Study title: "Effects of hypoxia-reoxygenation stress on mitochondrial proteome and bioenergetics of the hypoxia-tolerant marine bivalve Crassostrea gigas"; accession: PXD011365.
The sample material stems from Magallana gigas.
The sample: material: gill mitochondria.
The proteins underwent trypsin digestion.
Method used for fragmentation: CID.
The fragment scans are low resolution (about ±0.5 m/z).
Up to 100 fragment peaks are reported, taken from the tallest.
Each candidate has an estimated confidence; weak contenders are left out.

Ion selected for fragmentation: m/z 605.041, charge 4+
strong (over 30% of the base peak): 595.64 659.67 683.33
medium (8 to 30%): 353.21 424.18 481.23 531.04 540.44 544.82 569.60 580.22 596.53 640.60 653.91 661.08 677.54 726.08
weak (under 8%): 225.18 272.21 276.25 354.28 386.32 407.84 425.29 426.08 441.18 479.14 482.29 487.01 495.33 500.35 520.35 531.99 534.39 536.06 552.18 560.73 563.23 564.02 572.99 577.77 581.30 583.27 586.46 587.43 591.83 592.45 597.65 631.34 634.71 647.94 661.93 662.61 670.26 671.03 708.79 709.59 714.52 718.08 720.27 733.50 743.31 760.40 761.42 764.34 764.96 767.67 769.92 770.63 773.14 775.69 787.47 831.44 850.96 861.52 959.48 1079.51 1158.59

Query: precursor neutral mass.
2416.135 Da, i.e. (m/z − 1.00728) × 4.

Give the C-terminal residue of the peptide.
Arginine [R].

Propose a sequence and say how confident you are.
{"ELQAGVNRDNMEAQQAKEETR": "99%"}

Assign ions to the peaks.
276.25,y2
353.21,b3-H2O
354.28,b3-H2O isotope
424.18,b4-H2O
425.29,b4-H2O isotope
481.23,b5-H2O
482.29,b5-H2O isotope
531.04,y9++
534.39,y4
540.44,b10-H2O++
569.60,y14+++
580.22,b6-H2O
586.46,y10-H2O++
595.64,y10++
640.60,y16+++
659.67,y17+++
661.08,y11++
683.33,y18+++
718.08,y12++
726.08,y19+++
733.50,y6
775.69,y13++
861.52,y7

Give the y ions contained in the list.
y2, y4, y6, y7, y9, y10, y11, y12, y13, y14, y16, y17, y18 and y19.

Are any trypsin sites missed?
Missed cleavages: 2; C-terminal to R8 and K17.

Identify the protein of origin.
Non-neuronal cytoplasmic intermediate filament protein (CGI_10010873, K1PBC0), residues 312 to 332; the same sequence is also encoded elsewhere (other genes: 7).

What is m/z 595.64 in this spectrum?
The peak at m/z 595.64 is assigned to y10++, which represents the last 10 residues (EAQQAKEETR), charge 2+.